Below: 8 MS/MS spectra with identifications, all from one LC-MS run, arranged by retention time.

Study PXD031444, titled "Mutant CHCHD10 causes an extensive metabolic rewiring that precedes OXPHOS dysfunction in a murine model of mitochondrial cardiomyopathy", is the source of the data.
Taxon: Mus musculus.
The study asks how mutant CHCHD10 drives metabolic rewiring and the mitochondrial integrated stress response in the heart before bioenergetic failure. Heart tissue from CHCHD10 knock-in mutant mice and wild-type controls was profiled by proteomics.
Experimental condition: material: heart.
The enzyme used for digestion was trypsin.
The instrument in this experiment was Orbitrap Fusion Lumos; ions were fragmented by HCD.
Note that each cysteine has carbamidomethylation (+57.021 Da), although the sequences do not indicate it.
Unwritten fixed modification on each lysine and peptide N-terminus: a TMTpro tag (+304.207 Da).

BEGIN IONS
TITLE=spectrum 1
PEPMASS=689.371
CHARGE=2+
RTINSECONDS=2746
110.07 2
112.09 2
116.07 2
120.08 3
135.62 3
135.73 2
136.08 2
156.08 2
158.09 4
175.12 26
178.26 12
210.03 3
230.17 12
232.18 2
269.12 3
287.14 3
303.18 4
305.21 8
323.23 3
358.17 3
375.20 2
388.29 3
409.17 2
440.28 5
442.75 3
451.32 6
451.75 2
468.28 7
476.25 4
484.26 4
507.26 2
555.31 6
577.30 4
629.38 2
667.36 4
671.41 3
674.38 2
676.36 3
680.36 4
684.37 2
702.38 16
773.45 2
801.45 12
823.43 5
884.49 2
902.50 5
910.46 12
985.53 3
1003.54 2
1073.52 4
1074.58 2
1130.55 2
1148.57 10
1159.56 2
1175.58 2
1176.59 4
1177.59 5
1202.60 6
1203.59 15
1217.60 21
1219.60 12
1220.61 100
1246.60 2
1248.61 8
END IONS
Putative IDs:
1) YSFVTTAER [very strong, 99%]
PTMs: only the fixed ones | Calculated monoisotopic mass: 1376.7261 Da | Matched intensity: 36% | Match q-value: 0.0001 | Observed mass: 1376.727 Da
Annotated peaks:
R-NH3 immonium	112.09
F immonium	120.08
Y immonium	136.08
y(1)-NH3	158.09
y(1)	175.12
y(2)-NH3	287.14
intact tag	305.21
y(3)-NH3	358.17
y(3)	375.20
a(1)	440.28
b(1)	468.28
y(4)	476.25
b(2)	555.31
y(5)	577.30
a(3)	674.38
y(6)	676.36
p-H2O²⁺	680.36
b(3)-H2O	684.37
b(3)	702.38
a(4)	773.45
b(4)	801.45
y(7)	823.43
b(5)-H2O	884.49
b(5)	902.50
y(8)	910.46
b(6)-H2O	985.53
b(6)	1003.54
b(7)	1074.58

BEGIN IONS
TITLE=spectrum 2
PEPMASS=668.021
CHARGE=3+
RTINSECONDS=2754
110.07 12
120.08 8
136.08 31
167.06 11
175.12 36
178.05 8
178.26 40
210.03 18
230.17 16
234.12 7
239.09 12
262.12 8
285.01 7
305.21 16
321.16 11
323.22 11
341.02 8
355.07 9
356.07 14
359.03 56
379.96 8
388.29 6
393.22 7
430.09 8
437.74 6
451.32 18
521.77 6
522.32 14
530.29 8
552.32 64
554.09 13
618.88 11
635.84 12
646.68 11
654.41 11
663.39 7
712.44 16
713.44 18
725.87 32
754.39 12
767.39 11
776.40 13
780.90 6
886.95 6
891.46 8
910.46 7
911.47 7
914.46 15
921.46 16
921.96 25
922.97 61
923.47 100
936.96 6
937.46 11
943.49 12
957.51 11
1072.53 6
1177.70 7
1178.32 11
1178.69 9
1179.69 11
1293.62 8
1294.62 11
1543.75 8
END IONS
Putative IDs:
1) HGFRQEYLDTLYR [very strong, 99%]
PTMs: only the fixed ones | Calculated monoisotopic mass: 2001.0393 Da | Matched intensity: 28% | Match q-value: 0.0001 | Observed mass: 2001.041 Da
Annotated peaks:
H immonium	110.07
F immonium	120.08
Y immonium	136.08
y(1)	175.12
intact tag	305.21
y(2)-NH3	321.16
b(4)-NH3²⁺	393.22
b(6)-NH3²⁺	521.77
b(6)²⁺	530.29
y(4)	552.32
b(9)²⁺	725.87
b(10)-H2O²⁺	767.39
b(10)²⁺	776.40
y(12)²⁺	780.90
y(7)	943.49
y(8)	1072.53
y(12)-NH3	1543.75

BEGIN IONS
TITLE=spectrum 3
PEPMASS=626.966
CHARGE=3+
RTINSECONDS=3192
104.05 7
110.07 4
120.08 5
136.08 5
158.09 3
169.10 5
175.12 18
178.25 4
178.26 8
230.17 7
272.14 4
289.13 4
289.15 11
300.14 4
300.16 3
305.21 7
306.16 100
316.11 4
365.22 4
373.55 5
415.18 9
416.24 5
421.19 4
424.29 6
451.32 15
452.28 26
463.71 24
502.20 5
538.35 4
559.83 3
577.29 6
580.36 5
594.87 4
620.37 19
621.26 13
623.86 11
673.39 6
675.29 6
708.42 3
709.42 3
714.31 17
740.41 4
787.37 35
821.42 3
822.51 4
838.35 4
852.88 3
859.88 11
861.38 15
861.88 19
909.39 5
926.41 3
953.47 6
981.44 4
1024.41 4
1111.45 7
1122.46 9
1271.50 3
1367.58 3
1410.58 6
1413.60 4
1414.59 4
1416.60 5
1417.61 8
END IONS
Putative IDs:
1) FPAMSDAYDRDMR [very strong, 99%]
PTMs: only the fixed ones | Calculated monoisotopic mass: 1877.8725 Da | Matched intensity: 64% | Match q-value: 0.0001 | Observed mass: 1877.876 Da
Annotated peaks:
M immonium	104.05
F immonium	120.08
Y immonium	136.08
y(1)-NH3	158.09
int(PA)	169.10
y(1)	175.12
int(DR)	272.14
y(2)-NH3	289.13
y(4)²⁺	289.15
int(PAM)	300.14
intact tag	305.21
y(2)	306.16
y(3)	421.19
a(1)	424.29
b(1)	452.28
y(7)²⁺	463.71
int(PAMSD)	502.20
y(4)	577.29
b(3)	620.37
y(10)-H2O²⁺	621.26
y(5)-NH3	675.29
y(12)²⁺	714.31
b(11)²⁺	787.37
y(6)-NH3	838.35
y(7)-NH3	909.39
y(7)	926.41
b(6)	953.47
y(8)-NH3	1024.41
y(9)-NH3	1111.45
y(12)-NH3	1410.58

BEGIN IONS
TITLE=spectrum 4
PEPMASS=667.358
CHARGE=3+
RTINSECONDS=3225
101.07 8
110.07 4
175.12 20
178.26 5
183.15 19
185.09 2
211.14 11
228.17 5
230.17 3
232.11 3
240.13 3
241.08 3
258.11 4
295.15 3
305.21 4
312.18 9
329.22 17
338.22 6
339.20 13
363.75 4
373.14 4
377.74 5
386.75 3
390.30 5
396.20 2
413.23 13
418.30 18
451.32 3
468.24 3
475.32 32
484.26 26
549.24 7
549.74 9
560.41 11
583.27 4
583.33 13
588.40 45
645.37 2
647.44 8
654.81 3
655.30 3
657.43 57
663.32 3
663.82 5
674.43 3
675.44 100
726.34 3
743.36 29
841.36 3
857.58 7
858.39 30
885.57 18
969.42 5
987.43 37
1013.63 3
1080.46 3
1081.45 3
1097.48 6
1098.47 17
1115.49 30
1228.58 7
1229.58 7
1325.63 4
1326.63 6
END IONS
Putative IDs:
1) LGLSPLQEDCVATHR [very strong, 99%]
PTMs: only the fixed ones | Calculated monoisotopic mass: 1999.0482 Da | Matched intensity: 91% | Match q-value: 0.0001 | Observed mass: 1999.052 Da
Annotated peaks:
Q immonium	101.07
H immonium	110.07
y(1)	175.12
int(PL-CO)	183.15
int(SP)	185.09
int(PL)	211.14
int(QE)	258.11
y(2)-NH3	295.15
intact tag	305.21
y(2)	312.18
int(PLQ)	339.20
int(QED)	373.14
a(1)	390.30
y(3)-NH3	396.20
y(3)	413.23
b(1)	418.30
int(PLQE)	468.24
b(2)	475.32
y(4)	484.26
y(9)-H2O²⁺	549.24
y(9)-NH3²⁺	549.74
a(3)	560.41
int(PLQED)	583.27
y(5)	583.33
b(3)	588.40
a(4)	647.44
y(11)-NH3²⁺	654.81
y(11)-NH3²⁺+i	655.30
b(4)-H2O	657.43
y(11)²⁺	663.32
y(11)²⁺+i	663.82
b(4)	675.44
y(6)-NH3	726.34
y(6)	743.36
y(7)-NH3	841.36
a(6)	857.58
y(7)	858.39
b(6)	885.57
y(8)-H2O	969.42
y(8)	987.43
b(7)	1013.63
y(9)-H2O	1097.48
y(9)-NH3	1098.47
y(9)	1115.49
y(10)	1228.58
y(10)+i	1229.58
y(11)	1325.63
y(11)+i	1326.63

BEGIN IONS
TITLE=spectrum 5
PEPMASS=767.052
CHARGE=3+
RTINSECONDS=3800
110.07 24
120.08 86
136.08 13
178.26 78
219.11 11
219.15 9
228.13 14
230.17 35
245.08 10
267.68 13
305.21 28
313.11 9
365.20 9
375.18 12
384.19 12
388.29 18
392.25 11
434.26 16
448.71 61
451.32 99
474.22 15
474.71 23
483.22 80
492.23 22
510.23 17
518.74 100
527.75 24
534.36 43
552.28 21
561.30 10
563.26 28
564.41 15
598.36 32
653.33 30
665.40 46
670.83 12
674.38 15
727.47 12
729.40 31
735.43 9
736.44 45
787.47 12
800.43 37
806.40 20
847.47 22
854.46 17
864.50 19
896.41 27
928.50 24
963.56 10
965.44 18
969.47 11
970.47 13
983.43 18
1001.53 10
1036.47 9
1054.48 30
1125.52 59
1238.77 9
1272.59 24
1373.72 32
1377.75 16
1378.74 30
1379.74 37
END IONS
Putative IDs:
1) SCTNESAAFVQAMM(ox)K [very strong, 98%]
PTMs: oxidation on M14 | Calculated monoisotopic mass: 2298.1304 Da | Matched intensity: 44% | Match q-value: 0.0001 | Observed mass: 2298.134 Da
Annotated peaks:
F immonium	120.08
intact tag	305.21
y(3)²⁺	365.20
b(1)	392.25
y(1)	451.32
y(2)-CH4SO	534.36
b(2)	552.28
y(2)	598.36
b(3)	653.33
y(3)-CH4SO	665.40
y(3)	729.40
y(4)-CH4SO	736.44
y(4)	800.43
y(5)-CH4SO	864.50
b(5)	896.41
y(5)	928.50
y(6)-CH4SO	963.56
b(6)-H2O	965.44
b(6)	983.43
b(7)-H2O	1036.47
b(7)	1054.48
b(8)	1125.52
b(9)	1272.59

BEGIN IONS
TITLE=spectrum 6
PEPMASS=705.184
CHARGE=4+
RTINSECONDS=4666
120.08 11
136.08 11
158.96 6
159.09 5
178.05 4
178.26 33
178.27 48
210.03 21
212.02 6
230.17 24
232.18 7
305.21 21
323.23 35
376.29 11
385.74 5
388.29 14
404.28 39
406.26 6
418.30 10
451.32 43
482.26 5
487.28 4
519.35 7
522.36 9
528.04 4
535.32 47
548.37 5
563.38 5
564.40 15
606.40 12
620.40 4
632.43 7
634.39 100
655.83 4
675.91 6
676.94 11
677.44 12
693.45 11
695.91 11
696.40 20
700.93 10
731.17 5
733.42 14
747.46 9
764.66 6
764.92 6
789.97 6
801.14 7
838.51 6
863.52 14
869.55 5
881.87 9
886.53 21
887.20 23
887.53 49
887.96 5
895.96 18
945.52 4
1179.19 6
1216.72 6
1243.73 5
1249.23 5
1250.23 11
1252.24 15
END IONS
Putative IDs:
1) IKEELEDLNKEIK [strong, 90%]
PTMs: only the fixed ones | Calculated monoisotopic mass: 2816.7005 Da | Matched intensity: 17% | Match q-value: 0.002 | Observed mass: 2816.707 Da
Annotated peaks:
intact tag	305.21
b(1)	418.30
y(1)	451.32
y(4)²⁺	563.38
y(2)	564.40
y(5)²⁺	620.40
b(6)²⁺	675.91
y(6)²⁺	676.94
y(3)	693.45
p-NH3⁴⁺	700.93
b(7)²⁺	733.42
b(8)²⁺	789.97

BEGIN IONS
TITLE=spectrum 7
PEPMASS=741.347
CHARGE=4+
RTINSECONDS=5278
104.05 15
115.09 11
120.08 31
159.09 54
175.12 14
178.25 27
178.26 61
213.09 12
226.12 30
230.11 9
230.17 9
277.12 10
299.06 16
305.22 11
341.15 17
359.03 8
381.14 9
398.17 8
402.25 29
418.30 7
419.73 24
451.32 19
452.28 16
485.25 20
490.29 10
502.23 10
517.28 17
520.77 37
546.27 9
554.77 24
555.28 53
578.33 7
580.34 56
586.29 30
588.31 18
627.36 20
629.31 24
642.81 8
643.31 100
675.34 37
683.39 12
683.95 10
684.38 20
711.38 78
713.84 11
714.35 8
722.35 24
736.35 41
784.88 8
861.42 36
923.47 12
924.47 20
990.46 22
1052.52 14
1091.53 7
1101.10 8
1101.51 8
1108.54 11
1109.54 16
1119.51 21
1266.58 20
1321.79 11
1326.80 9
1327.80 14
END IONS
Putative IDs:
1) ANHGPGMAMNWPQFEEWSADLNR [very strong, 99%]
PTMs: only the fixed ones | Calculated monoisotopic mass: 2961.3611 Da | Matched intensity: 51% | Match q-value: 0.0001 | Observed mass: 2961.359 Da
Annotated peaks:
M immonium	104.05
F immonium	120.08
W immonium	159.09
y(1)	175.12
int(PQ)	226.12
int(FE)	277.12
intact tag	305.22
y(3)	402.25
b(6)²⁺	419.73
b(7)²⁺	485.25
b(2)	490.29
int(PQFE)	502.23
y(4)	517.28
b(8)²⁺	520.77
b(9)²⁺	586.29
y(5)	588.31
b(3)	627.36
b(10)²⁺	643.31
y(6)	675.34
b(4)	684.38
b(11)²⁺	736.35
b(12)²⁺	784.88
y(7)	861.42
y(8)	990.46
y(9)-H2O	1101.51
y(9)	1119.51
y(10)	1266.58

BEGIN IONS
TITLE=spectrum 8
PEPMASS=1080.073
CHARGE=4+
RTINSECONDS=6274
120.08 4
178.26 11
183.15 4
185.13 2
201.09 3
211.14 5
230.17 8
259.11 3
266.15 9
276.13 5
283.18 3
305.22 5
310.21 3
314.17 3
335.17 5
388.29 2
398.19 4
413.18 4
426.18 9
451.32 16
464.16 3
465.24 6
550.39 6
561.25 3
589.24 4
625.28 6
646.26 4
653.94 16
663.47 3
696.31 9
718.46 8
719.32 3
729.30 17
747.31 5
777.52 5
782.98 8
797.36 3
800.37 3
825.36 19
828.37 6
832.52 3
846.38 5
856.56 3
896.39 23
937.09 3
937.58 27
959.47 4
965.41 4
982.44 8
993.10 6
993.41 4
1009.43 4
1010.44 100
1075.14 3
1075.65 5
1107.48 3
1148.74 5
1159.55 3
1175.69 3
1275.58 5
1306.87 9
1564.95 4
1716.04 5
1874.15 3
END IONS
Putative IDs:
1) CCAEANPPACYGTVLAEFQPLVEEPKNLVK [very strong, 99%]
PTMs: only the fixed ones | Calculated monoisotopic mass: 4316.2465 Da | Matched intensity: 76% | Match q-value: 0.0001 | Observed mass: 4316.263 Da
Annotated peaks:
F immonium	120.08
int(PL-CO)	183.15
int(LA)	185.13
int(AE)	201.09
int(PL)	211.14
int(PPA)	266.15
int(FQ)	276.13
intact tag	305.22
int(PLV)	310.21
int(LAE)	314.17
int(PPAC)	426.18
y(1)	451.32
b(1)	465.24
y(2)	550.39
int(PPACY)	589.24
b(2)	625.28
int(PPACYG)	646.26
y(6)²⁺	653.94
y(3)	663.47
b(3)	696.31
y(7)²⁺	718.46
y(4)	777.52
y(8)²⁺	782.98
a(4)	797.36
b(4)	825.36
y(9)²⁺	832.52
int(PKNLV)	856.56
b(5)	896.39
y(11)²⁺	937.58
a(6)	982.44
y(12)-NH3²⁺	993.10
b(6)-NH3	993.41
b(6)	1010.44
y(13)²⁺	1075.14
y(13)²⁺+i	1075.65
b(7)	1107.48
b(9)	1275.58
y(6)	1306.87
y(8)	1564.95
y(11)	1874.15